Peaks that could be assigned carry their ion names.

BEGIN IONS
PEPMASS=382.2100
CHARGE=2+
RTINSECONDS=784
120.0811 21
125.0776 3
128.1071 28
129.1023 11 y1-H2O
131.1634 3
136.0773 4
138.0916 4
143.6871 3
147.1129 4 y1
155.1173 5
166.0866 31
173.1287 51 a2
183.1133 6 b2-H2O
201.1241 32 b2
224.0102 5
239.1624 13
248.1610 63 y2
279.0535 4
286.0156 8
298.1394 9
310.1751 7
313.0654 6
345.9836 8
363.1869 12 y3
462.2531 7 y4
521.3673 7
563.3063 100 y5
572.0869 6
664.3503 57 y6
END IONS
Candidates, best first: {"VTTVDTK": 0.90}
Share of listed intensity explained: 66%; Bond coverage: 6 of 6; Protein match: Chloride intracellular channel protein 1 (CLIC1, O00299); Position in protein: 43-49; Taxon: Homo sapiens; Neutral mass: 762.405 Da; Order not fixed by the main ion series: none

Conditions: organism=Homo sapiens. Fragmentation | HCD.